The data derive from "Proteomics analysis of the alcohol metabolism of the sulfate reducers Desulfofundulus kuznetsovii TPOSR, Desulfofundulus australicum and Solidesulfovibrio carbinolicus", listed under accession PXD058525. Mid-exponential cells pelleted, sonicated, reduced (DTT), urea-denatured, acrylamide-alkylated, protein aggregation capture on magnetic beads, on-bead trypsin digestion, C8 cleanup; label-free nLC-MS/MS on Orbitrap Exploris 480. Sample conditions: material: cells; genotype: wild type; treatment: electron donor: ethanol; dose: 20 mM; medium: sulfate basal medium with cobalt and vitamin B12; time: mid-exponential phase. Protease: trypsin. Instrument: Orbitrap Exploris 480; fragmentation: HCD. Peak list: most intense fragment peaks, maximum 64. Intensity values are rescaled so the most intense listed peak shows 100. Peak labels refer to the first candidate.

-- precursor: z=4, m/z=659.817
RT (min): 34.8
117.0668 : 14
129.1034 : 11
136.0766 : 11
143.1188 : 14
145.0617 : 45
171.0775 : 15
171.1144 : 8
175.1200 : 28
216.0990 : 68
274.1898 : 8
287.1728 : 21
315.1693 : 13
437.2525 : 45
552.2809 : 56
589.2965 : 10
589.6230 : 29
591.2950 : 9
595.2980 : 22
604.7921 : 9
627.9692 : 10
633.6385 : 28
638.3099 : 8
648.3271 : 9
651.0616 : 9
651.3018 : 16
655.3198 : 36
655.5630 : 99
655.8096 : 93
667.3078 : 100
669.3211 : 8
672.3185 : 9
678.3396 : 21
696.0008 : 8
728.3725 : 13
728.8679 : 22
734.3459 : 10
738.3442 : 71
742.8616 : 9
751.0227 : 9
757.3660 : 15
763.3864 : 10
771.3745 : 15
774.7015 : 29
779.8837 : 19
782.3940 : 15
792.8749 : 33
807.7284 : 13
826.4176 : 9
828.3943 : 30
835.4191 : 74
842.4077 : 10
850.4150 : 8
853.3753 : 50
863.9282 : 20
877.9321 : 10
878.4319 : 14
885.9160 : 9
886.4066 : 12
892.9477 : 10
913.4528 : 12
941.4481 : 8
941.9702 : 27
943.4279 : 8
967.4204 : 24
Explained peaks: none made
Candidate sequences: unidentified
Observed mass: 2635.239 Da